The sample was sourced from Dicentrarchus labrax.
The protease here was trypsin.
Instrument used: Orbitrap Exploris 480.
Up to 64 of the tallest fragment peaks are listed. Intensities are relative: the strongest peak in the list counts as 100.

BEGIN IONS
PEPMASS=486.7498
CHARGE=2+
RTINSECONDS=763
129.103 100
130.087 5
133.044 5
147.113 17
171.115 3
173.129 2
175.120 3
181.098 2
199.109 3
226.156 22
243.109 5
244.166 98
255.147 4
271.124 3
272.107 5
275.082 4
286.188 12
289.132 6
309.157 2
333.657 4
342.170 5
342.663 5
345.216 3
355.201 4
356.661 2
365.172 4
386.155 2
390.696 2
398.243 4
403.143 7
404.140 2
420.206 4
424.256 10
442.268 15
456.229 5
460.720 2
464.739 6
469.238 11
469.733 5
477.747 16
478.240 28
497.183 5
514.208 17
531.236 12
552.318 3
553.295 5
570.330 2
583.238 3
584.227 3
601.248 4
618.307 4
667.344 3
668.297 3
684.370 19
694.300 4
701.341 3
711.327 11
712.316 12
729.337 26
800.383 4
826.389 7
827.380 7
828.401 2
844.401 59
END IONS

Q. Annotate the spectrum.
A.
m/z 129.103: y1-H2O
m/z 130.087: y1-NH3
m/z 133.044: immonium C(cam)
m/z 147.113: y1
m/z 171.115: internal-PT-CO
m/z 181.098: internal-PT-H2O
m/z 199.109: internal-PT
m/z 226.156: y2-H2O
m/z 243.109: internal-NQ
m/z 244.166: y2
m/z 271.124: b2-H2O
m/z 272.107: b2-NH3
m/z 275.082: internal-C[Carbamidomethyl]N
m/z 289.132: b2
m/z 345.216: y3
m/z 356.661: b6-NH3²⁺
m/z 365.172: b6²⁺
m/z 403.143: internal-C[Carbamidomethyl]NQ
m/z 424.256: y4-H2O
m/z 442.268: y4
m/z 477.747: precursor-H2O²⁺
m/z 478.240: precursor-NH3²⁺
m/z 514.208: b4-NH3
m/z 531.236: b4
m/z 552.318: y5-H2O
m/z 553.295: y5-NH3
m/z 570.330: y5
m/z 667.344: y6-NH3
m/z 684.370: y6
m/z 701.341: a6
m/z 711.327: b6-H2O
m/z 712.316: b6-NH3
m/z 729.337: b6
m/z 826.389: b7
m/z 827.380: y7-NH3
m/z 844.401: y7

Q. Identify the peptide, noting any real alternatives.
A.
* KC[Carbamidomethyl]NQPTPK	99%

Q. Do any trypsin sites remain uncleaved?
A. The missed-cleavage count is 1, with no cut after K1.

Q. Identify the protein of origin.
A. Uncharacterized protein (A0A8P4KNC2), residues 390 to 397; the same sequence is also encoded elsewhere (other genes: 3).

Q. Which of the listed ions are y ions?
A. y1, y2, y3, y4, y5, y6 and y7.